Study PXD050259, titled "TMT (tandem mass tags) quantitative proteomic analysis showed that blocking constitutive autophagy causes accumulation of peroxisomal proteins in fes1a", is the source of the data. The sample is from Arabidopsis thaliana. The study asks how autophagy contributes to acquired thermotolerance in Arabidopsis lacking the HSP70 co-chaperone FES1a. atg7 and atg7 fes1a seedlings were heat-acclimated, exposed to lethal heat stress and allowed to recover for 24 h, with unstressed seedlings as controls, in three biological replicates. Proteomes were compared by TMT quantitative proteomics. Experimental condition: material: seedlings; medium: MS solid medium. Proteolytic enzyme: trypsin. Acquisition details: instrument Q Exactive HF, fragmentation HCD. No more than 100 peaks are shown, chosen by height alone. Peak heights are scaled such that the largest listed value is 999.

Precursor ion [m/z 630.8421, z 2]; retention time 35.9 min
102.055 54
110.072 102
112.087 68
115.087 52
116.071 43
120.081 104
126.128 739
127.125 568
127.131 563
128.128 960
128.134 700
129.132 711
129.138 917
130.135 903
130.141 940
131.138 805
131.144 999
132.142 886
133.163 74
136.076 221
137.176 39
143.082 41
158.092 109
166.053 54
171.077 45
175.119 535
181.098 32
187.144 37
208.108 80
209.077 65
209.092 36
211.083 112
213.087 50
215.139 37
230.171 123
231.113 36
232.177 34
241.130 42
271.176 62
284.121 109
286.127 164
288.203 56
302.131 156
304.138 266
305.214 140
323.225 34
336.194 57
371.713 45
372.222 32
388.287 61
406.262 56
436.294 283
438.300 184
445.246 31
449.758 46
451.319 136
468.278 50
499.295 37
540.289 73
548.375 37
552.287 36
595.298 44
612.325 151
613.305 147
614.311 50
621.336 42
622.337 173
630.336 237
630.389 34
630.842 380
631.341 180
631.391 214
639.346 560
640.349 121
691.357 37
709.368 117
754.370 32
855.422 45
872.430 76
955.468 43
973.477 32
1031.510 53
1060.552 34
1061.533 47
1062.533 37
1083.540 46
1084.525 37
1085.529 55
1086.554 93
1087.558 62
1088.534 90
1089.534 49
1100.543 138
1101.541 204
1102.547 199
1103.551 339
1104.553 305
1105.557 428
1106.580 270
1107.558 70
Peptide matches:
#1 [TMTpro]-TTDSYTLR: 0.99
Mass error: +1.1 ppm | Bonds covered: 7 of 7 | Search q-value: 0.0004 | Protein match: Small ribosomal subunit protein eS1z (RPS3AA, Q9CAV0) | Observed mass: 1259.670 Da
Identified fragments: imm R-NH3 at 112.087 | reporter at 126.128 | reporter at 127.125 | reporter at 127.131 | reporter at 128.128 | reporter at 128.134 | reporter at 129.132 | reporter at 129.138 | reporter at 130.135 | reporter at 130.141 | reporter at 131.138 | reporter at 131.144 | reporter at 132.142 | imm Y at 136.076 | y1-NH3 at 158.092 | y1 at 175.119 | y2-NH3 at 271.176 | y2 at 288.203 | whole tag at 305.214 | y3-NH3 at 372.222 | b1 at 406.262 | y5-H2O at 621.336 | b3 at 622.337 | precursor++ at 630.842 | precursor++ isotope at 631.341 | y5 at 639.346 | y5 isotope at 640.349 | b4-H2O at 691.357 | b4 at 709.368 | y6 at 754.370 | y7 at 855.422 | b5 at 872.430 | b6-H2O at 955.468 | b6 at 973.477 | b7 at 1086.554 | b7 isotope at 1087.558